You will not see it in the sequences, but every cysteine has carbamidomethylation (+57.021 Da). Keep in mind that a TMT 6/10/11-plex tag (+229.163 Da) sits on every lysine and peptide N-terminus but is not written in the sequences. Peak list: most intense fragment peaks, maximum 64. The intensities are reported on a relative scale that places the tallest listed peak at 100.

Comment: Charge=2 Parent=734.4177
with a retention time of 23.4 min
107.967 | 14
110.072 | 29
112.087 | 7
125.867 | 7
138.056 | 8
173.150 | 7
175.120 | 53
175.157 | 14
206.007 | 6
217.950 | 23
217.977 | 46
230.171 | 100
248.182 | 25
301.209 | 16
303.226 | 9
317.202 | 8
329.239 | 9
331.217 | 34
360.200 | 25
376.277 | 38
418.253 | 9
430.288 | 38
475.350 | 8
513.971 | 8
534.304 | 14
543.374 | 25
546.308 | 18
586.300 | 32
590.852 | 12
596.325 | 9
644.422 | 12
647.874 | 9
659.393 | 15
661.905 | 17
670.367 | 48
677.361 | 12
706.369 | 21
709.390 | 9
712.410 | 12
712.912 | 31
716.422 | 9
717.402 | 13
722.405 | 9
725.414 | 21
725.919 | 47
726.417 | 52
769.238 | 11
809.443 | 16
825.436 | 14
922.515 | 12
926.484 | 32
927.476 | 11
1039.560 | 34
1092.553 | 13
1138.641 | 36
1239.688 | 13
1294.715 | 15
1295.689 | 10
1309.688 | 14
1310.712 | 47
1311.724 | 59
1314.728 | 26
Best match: STQISCSVK
Probability correct: 90%
Modified residues: only the fixed ones | Precursor mass error: +2.7 ppm | Matched intensity: 20% | Bond coverage: 7 of 8 | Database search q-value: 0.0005 | From protein: Zinc finger protein 446 (Zfp446, A0A8I6G8G3) | Protein positions: 163-171 | Residues whose order the peaks leave open: C6-S7
Annotation:
107.967 | 14 <?>
110.072 | 29 <?>
112.087 | 7 <?>
125.867 | 7 <?>
138.056 | 8 <?>
173.150 | 7 <?>
175.120 | 53 <?>
175.157 | 14 <?>
206.007 | 6 <?>
217.950 | 23 <?>
217.977 | 46 <?>
230.171 | 100 <intact tag>
248.182 | 25 <?>
301.209 | 16 <?>
303.226 | 9 <?>
317.202 | 8 <b1>
329.239 | 9 <?>
331.217 | 34 <?>
360.200 | 25 <?>
376.277 | 38 <y1>
418.253 | 9 <b2>
430.288 | 38 <?>
475.350 | 8 <y2>
513.971 | 8 <?>
534.304 | 14 <?>
543.374 | 25 <?>
546.308 | 18 <b3>
586.300 | 32 <?>
590.852 | 12 <?>
596.325 | 9 <?>
644.422 | 12 <?>
647.874 | 9 <?>
659.393 | 15 <b4>
661.905 | 17 <?>
670.367 | 48 <?>
677.361 | 12 <?>
706.369 | 21 <?>
709.390 | 9 <?>
712.410 | 12 <?>
712.912 | 31 <?>
716.422 | 9 <?>
717.402 | 13 <?>
722.405 | 9 <y4>
725.414 | 21 <precursor-H2O²⁺>
725.919 | 47 <?>
726.417 | 52 <?>
769.238 | 11 <?>
809.443 | 16 <y5>
825.436 | 14 <?>
922.515 | 12 <y6>
926.484 | 32 <?>
927.476 | 11 <?>
1039.560 | 34 <?>
1092.553 | 13 <b8>
1138.641 | 36 <?>
1239.688 | 13 <?>
1294.715 | 15 <?>
1295.689 | 10 <?>
1309.688 | 14 <?>
1310.712 | 47 <?>
1311.724 | 59 <?>
1314.728 | 26 <?>

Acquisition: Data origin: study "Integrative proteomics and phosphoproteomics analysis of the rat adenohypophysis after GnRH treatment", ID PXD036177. The sample material stems from Rattus norvegicus. The protease used was trypsin. Instrument: Q Exactive HF (fragmentation by HCD).